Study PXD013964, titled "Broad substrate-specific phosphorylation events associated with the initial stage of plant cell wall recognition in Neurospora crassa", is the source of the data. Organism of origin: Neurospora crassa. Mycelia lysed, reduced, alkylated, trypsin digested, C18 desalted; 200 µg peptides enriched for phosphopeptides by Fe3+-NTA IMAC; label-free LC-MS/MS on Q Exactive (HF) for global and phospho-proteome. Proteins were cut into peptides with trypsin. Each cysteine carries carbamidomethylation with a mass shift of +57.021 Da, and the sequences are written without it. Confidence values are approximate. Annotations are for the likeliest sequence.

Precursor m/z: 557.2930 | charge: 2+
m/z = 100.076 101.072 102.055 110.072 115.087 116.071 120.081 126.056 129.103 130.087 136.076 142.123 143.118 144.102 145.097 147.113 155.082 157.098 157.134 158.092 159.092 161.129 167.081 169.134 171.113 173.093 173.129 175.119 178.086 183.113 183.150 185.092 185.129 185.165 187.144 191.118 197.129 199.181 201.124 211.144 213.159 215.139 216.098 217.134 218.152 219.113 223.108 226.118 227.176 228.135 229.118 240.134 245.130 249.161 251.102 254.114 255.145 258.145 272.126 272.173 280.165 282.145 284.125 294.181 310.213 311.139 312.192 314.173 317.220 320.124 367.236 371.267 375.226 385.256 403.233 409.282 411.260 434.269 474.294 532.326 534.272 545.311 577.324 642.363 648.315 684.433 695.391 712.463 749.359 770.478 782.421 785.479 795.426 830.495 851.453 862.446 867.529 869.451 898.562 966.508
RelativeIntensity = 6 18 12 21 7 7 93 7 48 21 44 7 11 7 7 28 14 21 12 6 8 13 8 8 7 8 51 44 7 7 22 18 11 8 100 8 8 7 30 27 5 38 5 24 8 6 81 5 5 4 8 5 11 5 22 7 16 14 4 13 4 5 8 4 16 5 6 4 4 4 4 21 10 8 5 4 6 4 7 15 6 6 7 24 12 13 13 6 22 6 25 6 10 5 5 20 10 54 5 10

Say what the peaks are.
175.12	y1+ +R
272.17	y2+ +P
385.26	y3+ +L
532.33	y4+ +F
695.39	y5+ +Y
782.42	y6+ +S
869.45	y7+ +S
966.51	y8+ +P
245.13	b2+ +FP
158.09	y1-NH3+
255.15	y2-NH3+
851.45	y7-H2O+
217.13	a2+
254.11	internal PSS-H2O
272.13	internal PSS
120.08	imm F
136.08	imm Y

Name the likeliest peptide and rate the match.
FPSSYFLPR [high, 99%]